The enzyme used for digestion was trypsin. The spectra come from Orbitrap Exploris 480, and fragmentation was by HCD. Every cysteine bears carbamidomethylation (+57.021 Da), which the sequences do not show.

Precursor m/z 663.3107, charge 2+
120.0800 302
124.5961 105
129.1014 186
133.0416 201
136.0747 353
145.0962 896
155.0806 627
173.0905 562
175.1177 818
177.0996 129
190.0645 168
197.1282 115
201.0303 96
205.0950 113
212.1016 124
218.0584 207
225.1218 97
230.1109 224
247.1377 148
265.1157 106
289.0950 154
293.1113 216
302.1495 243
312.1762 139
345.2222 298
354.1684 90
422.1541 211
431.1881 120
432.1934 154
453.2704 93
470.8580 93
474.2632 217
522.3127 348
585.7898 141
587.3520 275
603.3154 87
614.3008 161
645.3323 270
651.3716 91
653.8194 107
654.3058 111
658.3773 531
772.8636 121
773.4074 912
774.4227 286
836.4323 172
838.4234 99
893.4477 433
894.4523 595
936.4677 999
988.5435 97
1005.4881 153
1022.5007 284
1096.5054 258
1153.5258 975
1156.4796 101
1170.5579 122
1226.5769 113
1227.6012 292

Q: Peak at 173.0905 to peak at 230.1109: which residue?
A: gap=57.0204; residue=glycine (G); residue mass=57.0215

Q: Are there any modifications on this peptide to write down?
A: No, nothing to report.

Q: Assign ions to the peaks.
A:
175.12: y1 +R
345.22: y3 +AV
474.26: y4 +E
587.35: y5 +I
658.38: y6 +A
773.41: y7 +D
936.47: y8 +Y
1096.51: y9 +C
1153.53: y10 +G
173.09: b2 +TA
230.11: b3 +G
155.08: b2-H2O
212.10: b3-H2O
145.10: a2
654.31: parent-H2O++
190.06: internal GC-CO
218.06: internal GC
289.10: internal AGC
133.04: imm C(cam)
136.07: imm Y

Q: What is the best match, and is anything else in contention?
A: TAGCYDAIEAVR
ID confidence: confident